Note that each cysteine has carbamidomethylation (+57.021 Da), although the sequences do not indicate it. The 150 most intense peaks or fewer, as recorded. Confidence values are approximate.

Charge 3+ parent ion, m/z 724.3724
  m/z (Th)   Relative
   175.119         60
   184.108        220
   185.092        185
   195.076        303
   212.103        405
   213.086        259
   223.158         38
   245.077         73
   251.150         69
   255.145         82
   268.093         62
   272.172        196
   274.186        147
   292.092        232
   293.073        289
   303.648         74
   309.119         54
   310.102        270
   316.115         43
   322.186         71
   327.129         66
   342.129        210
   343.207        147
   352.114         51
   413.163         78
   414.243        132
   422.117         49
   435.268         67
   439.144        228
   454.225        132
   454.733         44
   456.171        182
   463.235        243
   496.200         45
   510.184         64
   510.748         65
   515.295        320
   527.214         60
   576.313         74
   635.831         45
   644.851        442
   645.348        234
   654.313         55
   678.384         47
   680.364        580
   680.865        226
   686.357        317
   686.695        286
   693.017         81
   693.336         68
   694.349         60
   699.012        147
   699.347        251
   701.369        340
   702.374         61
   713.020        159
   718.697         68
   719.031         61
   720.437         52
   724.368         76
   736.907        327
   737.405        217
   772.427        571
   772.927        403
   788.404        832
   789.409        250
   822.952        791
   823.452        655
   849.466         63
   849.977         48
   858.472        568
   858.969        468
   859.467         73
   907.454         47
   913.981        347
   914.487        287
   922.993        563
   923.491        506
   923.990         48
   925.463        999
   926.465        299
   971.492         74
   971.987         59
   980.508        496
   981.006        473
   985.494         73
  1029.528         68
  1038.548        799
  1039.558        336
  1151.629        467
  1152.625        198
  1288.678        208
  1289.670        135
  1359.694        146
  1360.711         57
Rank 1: NPDEATALAHLLHSWTAAPR (99%)
PTMs: none | Elemental formula: C96H147N29O29 | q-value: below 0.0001 | Source protein: Prealbumin-like fold domain-containing protein (RAM_41670, A0A9R0P5Q8) | Protein positions: 118-137 | Species: Amycolatopsis mediterranei | Order taken from the database: none
Assigned peaks: 175.119 (y1), 272.172 (y2), 343.207 (y3), 414.243 (y4), 515.295 (y5), 701.369 (y6), 788.404 (y7), 925.463 (y8), 463.235 (y8 2+), 1038.548 (y9), 1151.629 (y10), 576.313 (y10 2+), 1288.678 (y11), 644.851 (y11 2+), 680.364 (y12 2+), 736.907 (y13 2+), 772.427 (y14 2+), 822.952 (y15 2+), 858.472 (y16 2+), 922.993 (y17 2+), 980.508 (y18 2+), 686.357 (y19 3+), 212.103 (b2), 327.129 (b3), 456.171 (b4), 527.214 (b5), 510.748 (b10 2+), 255.145 (y2-NH3), 907.454 (y8-H2O), 454.225 (y8-H2O 2+), 849.466 (y16-H2O 2+), 913.981 (y17-H2O 2+), 971.492 (y18-H2O 2+), 195.076 (b2-NH3), 309.119 (b3-H2O), 310.102 (b3-NH3), 439.144 (b4-NH3), 510.184 (b5-NH3), 184.108 (a2), 718.697 (p-NH3 3+), 724.368 (p 3+), 185.092 (internal PD-CO), 213.086 (internal PD), 245.077 (internal DE), 251.150 (internal HL), 316.115 (internal DEA), 322.186 (internal LAH), 342.129 (internal PDE), 435.268 (internal LAHL), 645.348 (y11 2+ isotope), 680.865 (y12 2+ isotope), 686.695 (y19 3+ isotope), 702.374 (y6 isotope), 719.031 (p-NH3 3+ isotope), 737.405 (y13 2+ isotope), 772.927 (y14 2+ isotope), 789.409 (y7 isotope), 823.452 (y15 2+ isotope), 858.969 (y16 2+ isotope), 859.467 (y16 2+ 2nd isotope), 914.487 (y17-H2O 2+ isotope), 923.491 (y17 2+ isotope), 923.990 (y17 2+ 2nd isotope), 926.465 (y8 isotope), 971.987 (y18-H2O 2+ isotope), 981.006 (y18 2+ isotope), 1039.558 (y9 isotope), 1152.625 (y10 isotope), 1289.670 (y11 isotope)

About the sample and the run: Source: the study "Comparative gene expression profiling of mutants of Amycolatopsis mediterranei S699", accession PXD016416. The biological source of the sample is Amycolatopsis mediterranei S699. Sample details: material: cells. Enzymatic digestion was performed using trypsin. The peptides were measured on Q Exactive.